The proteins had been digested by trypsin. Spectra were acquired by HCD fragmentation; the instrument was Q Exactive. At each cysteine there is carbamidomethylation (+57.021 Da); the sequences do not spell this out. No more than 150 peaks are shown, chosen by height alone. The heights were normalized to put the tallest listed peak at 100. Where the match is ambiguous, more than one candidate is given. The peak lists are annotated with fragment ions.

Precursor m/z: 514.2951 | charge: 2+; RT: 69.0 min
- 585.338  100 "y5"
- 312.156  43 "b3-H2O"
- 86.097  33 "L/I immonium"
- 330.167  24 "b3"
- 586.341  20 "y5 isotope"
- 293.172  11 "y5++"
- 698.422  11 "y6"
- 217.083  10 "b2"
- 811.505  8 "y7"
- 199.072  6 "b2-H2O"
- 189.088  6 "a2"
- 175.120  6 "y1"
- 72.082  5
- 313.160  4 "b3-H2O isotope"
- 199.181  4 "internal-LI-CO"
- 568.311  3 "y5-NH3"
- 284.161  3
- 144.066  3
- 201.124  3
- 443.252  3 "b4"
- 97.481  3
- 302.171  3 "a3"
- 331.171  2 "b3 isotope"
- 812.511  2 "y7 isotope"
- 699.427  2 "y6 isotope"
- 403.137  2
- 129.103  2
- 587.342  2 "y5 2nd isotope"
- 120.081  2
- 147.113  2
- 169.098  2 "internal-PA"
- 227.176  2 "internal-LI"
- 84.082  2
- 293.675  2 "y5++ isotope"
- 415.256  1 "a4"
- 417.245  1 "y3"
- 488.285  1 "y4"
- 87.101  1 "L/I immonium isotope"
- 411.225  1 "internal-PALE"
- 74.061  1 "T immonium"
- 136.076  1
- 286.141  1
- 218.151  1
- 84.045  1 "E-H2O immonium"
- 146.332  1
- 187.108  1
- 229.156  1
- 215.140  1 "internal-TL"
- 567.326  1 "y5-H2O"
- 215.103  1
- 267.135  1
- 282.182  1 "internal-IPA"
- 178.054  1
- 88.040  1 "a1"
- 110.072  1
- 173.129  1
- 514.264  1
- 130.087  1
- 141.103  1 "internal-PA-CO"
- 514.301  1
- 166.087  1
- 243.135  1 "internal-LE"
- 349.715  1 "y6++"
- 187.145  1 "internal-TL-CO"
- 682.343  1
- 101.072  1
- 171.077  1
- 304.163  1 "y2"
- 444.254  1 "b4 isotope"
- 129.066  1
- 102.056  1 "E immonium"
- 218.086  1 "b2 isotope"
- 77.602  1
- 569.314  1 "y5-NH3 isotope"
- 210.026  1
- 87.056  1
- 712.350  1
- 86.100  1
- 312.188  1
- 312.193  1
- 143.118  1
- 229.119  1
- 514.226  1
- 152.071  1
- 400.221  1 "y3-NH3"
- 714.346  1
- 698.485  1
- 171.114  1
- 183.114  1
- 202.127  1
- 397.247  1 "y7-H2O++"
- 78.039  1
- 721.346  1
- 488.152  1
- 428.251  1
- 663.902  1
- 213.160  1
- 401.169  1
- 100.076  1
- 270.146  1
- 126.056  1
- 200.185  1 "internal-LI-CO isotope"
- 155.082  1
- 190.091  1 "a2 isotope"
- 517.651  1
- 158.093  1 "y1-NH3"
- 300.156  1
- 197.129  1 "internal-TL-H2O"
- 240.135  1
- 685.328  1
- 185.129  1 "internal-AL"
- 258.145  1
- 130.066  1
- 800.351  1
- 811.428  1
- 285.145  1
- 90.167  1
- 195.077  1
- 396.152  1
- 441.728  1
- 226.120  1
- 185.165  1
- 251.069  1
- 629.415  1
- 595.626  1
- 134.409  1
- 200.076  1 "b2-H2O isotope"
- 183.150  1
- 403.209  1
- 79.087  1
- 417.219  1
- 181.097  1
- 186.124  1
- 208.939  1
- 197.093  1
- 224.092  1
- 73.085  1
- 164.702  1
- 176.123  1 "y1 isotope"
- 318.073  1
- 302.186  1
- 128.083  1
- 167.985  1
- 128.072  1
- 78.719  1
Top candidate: DTLIPALER
Match probability: 99%
Other possibilities: none found
Modified residues: none
Molecular formula: C45H78N12O15
Intensity explained: 83%
Precursor neutral mass: 1026.576 Da